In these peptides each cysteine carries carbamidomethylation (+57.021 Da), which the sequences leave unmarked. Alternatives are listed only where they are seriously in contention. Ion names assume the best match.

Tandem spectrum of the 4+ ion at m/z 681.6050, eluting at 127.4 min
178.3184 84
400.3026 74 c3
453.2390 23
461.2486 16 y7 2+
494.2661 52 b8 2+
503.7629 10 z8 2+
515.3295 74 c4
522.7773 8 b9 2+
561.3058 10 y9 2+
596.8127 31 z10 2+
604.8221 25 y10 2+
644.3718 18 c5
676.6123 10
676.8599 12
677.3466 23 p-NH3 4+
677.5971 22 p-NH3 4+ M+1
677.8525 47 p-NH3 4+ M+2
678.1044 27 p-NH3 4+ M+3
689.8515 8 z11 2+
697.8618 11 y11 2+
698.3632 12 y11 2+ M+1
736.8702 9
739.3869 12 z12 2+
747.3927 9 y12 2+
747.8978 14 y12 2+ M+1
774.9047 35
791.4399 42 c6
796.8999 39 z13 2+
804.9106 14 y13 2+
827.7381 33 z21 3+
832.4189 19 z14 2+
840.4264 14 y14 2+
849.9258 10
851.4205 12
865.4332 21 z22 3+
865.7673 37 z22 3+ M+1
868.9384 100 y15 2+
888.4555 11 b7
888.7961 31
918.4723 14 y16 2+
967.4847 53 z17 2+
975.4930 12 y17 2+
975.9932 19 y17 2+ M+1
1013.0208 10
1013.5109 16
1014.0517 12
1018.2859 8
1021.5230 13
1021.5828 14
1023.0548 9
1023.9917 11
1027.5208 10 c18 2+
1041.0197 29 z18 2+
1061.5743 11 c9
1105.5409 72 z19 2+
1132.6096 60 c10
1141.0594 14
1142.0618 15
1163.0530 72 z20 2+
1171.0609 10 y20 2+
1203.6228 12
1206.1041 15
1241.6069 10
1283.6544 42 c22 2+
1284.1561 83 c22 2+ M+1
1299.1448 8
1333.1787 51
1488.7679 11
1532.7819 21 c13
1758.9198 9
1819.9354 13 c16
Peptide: ILRDEFNVGADVWSVTSFNELRR
Match confidence: confident, 99%
Next best: nothing close
PTMs: none | Elemental formula: C121H187N35O37 | Calculated mass: 2722.3827 Da | Precursor error: +3.0 ppm | Backbone bonds with an ion: 18 of 22 | Measured neutral mass: 2722.391 Da | Order not fixed by the main ion series: S17-F18, N19-R22

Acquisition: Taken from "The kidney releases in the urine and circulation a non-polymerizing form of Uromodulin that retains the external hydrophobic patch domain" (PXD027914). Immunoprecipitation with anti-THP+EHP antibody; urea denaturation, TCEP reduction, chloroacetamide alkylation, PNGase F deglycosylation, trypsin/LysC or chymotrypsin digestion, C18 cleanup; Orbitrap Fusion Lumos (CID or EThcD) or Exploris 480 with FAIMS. Experimental condition: organism: Homo sapiens; method: Orbitrap Fusion Lumos, trypsin digest, EThcD. The protease used was trypsin. MS2 fragmentation method: EThcD.